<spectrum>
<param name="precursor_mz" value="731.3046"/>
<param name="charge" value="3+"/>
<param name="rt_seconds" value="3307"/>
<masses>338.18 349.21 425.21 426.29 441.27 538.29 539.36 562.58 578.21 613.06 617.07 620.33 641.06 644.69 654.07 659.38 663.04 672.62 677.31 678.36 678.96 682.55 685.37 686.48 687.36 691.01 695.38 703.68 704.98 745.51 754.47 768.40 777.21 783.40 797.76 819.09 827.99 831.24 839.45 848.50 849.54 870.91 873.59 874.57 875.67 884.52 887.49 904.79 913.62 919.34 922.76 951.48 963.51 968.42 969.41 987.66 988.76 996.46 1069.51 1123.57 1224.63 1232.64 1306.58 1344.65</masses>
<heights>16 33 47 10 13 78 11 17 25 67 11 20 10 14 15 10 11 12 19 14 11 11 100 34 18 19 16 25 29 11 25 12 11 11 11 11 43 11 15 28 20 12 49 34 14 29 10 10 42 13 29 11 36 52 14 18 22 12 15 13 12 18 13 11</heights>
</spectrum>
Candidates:
1) YGKPGC[Trioxidation]NAETC[Carbamidomethyl]DYFLSYR | 85%
Modifications: trioxidation on C6 and carbamidomethylation on C11; Monoisotopic mass: 2190.8987 Da; Explained intensity: 55%; Bonds covered: 12 of 17; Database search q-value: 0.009; Residues the ladder does not order: Y1-K3, G5-N7, Y17-R18
Fragment assignments:
338.18	y2
425.21	y3
538.29	y4
685.37	y5
848.50	y6
963.51	y7
1123.57	y8
1224.63	y9
613.06	y9^2
873.59	y14^2
349.21	b3
768.40	b7
839.45	b8
968.42	b9
1069.51	b10
1344.65	b12
754.47	b13^2
827.99	b14^2
884.52	b15^2
745.51	b13-H2O^2
677.31	y10^2 or y17^3
426.29	y3 isotope
539.36	y4 isotope
686.48	y5 isotope
969.41	b9 isotope

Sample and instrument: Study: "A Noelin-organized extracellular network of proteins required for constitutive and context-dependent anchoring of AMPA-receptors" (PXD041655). The study's record names Mus musculus and Rattus norvegicus. Proteins were subjected to digestion with trypsin. The experiment used CID for fragmentation. Fragments were measured at unit resolution, so match them within 0.5 m/z.